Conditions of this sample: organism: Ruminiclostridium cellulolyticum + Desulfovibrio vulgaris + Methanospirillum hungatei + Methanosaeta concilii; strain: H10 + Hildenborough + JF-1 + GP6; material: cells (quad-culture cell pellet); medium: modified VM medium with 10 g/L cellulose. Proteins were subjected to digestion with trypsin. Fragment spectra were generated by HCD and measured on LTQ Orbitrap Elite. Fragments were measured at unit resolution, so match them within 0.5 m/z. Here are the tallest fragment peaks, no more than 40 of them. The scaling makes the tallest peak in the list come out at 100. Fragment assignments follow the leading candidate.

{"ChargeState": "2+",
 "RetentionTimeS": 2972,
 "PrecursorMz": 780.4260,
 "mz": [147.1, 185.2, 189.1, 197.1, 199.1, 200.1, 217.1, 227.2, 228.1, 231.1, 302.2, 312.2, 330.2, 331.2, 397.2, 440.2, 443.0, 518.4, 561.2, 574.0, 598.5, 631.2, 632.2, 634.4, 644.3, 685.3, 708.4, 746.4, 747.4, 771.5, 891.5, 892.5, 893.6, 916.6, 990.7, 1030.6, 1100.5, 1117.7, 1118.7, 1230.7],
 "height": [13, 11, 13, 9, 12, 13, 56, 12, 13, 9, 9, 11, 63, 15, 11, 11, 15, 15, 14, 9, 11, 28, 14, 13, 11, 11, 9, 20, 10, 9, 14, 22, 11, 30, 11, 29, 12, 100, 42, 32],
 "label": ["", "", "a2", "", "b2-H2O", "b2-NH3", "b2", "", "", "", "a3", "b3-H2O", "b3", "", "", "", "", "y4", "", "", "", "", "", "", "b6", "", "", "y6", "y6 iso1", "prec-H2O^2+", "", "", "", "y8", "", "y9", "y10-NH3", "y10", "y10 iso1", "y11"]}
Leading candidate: SEIISNGIDIMVIR [99%]
Formula: C67H118N18O22S
Calculated mass: 1558.8389 Da
Mass error: -0.9 ppm
Explained intensity: 63%
Precursor neutral mass: 1558.837 Da
Order not fixed by the main ion series: S1-E2, G7-I8, D9-I10, M11-R14